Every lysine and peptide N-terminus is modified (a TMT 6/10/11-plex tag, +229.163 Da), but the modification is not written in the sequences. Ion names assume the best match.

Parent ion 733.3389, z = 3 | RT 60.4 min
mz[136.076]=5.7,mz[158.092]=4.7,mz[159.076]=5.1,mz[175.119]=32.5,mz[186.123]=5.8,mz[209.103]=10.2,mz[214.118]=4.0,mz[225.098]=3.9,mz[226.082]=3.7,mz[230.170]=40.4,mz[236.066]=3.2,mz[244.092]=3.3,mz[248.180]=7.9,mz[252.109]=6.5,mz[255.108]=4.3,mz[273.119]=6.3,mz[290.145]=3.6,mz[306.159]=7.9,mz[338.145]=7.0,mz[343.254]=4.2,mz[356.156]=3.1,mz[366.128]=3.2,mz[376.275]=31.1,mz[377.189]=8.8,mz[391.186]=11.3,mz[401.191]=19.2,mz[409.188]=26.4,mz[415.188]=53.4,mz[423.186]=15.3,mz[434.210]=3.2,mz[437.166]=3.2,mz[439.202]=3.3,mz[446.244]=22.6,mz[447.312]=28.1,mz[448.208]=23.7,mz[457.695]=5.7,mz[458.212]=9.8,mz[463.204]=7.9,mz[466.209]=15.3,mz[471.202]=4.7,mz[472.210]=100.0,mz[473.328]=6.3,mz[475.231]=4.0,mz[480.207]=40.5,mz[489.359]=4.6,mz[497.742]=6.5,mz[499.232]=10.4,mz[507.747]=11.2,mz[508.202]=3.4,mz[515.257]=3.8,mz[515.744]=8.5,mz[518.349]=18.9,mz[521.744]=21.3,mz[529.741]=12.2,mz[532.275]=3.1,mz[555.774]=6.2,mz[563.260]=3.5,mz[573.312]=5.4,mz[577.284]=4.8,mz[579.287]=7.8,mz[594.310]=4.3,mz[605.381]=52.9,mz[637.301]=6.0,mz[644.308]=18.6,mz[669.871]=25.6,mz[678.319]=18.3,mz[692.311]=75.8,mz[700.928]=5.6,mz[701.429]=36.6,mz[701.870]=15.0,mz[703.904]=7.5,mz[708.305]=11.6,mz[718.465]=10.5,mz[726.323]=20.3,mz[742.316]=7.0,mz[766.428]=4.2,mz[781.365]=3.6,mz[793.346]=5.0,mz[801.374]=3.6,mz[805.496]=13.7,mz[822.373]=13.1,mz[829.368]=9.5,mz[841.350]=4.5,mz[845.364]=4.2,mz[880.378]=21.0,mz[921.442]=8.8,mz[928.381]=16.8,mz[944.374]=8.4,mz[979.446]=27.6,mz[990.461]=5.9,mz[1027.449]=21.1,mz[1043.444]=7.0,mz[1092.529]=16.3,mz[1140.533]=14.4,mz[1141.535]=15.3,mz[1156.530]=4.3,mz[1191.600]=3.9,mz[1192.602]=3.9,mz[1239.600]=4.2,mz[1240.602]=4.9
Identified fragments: 136.076 [immonium Y] | 158.092 [y1-NH3] | 175.119 [y1] | 230.170 [tag ion] | 273.119 [y2-NH3] | 290.145 [y2] | 366.128 [int(SDY)] | 423.186 [b5²⁺] | 437.166 [int(SDYA)] | 446.244 [b2] | 471.202 [b6-H2O²⁺] | 480.207 [b6²⁺] | 529.741 [b7²⁺] | 563.260 [y5] | 577.284 [b3] | 692.311 [b4] | 708.305 [y6-H2O] | 726.323 [y6] | 841.350 [y7] | 845.364 [b5] | 928.381 [y8] | 1027.449 [y9] | 1140.533 [y10] | 1141.535 [y10 isotope] | 1239.600 [y11] | 1240.602 [y11 isotope]
Peptide candidates:
  TDMDH[Oxidation]NVIVSDYAAMDR (confidence 0.55)
  TDM[Oxidation]DHNVIVSDYAAMDR (confidence 0.45)
The peaks do not settle the modification site.
Protein's organism: Drosophila melanogaster
Neutral mass: 2196.995 Da

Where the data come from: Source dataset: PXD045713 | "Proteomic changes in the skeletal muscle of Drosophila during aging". This sample is of Drosophila melanogaster origin. The sample: run type: fraction series; strain: w1118; material: thorax (skeletal muscle), male; mixed conditions: age 1 week and 8 weeks; fraction: 3. Proteins were digested with trypsin. For these measurements the instrument was Orbitrap Fusion and fragmentation was done by HCD.